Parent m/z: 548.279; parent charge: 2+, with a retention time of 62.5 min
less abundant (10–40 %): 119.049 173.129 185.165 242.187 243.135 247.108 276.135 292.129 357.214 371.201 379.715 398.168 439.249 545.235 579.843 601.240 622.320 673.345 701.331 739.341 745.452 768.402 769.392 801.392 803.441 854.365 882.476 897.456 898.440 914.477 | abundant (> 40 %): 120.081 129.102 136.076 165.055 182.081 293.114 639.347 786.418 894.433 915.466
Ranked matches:
1. LKDPANFQY (prob. 0.99)
Modifications: none | Molecular formula: C51H74N12O15 | Backbone bonds with an ion: 5 of 8 | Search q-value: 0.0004 | Protein match: NAD(P)H dehydrogenase [quinone] 1 (NQO1, P15559) | Position in protein: 60-68 | Organism: Homo sapiens
What each peak is:
immonium F: 120.08
immonium Y: 136.08
y1: 182.08
b2: 242.19
FQ internal: 276.14
y2-H2O: 292.13
y2-NH3: 293.11
b3: 357.21
DPAN internal: 398.17
b6-NH3: 622.32
b6: 639.35
y6: 739.34
b7-H2O: 768.40
b7-NH3: 769.39
b7: 786.42
y7: 854.37
b8-NH3: 897.46
b8: 914.48

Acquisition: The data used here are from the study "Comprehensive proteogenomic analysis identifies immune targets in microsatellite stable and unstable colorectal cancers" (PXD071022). The origin of the sample is Homo sapiens. Sample details: material: primary tumor tissue (colon); clinical group: colorectal adenocarcinoma; extract: HLA class I peptides (W6/32 immunoprecipitation). Protease: none. The mass spectrometer used for acquisition was Orbitrap Ascend.